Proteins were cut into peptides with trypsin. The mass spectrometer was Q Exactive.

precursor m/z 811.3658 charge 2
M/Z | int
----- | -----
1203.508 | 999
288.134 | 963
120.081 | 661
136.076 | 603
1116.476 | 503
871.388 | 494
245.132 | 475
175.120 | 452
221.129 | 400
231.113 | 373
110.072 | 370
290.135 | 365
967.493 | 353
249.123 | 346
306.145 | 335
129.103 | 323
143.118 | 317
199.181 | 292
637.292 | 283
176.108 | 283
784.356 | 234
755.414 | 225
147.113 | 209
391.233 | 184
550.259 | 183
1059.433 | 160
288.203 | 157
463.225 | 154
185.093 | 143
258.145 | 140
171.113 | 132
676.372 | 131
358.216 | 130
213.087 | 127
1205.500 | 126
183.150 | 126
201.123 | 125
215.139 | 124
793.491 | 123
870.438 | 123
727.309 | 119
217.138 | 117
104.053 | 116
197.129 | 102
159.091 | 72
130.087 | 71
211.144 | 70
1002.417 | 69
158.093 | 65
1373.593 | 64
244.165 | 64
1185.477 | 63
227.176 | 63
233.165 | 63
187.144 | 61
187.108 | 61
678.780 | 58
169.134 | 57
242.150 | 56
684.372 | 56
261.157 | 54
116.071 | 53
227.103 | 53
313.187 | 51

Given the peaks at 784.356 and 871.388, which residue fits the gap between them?
The observed gap, 87.032, agrees with the residue mass of serine (S), 87.032.

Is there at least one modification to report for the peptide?
No, there is none to report.

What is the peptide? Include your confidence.
FTGISGGMSFSSGSSGR
Match probability: 0.99

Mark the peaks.
ion	m/z
y1+	175.12
y5+	463.23
y6+	550.26
y7+	637.29
y8+	784.36
y9+	871.39
y10+	1002.42
y11+	1059.43
y12+	1116.48
y13+	1203.51
y15+	1373.59
b2+	249.12
b3+	306.15
y1-NH3+	158.09
y13-H2O+	1185.48
b2-H2O+	231.11
b3-H2O+	288.13
a2+	221.13
internal GI-CO	143.12
internal GI	171.11
internal IS	201.12
internal GIS	258.15
immonium M	104.05
immonium F	120.08

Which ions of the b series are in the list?
b2 and b3.

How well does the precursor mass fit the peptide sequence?
The expected m/z is 811.3674, making the error -2.0 ppm.

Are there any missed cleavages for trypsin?
It has none.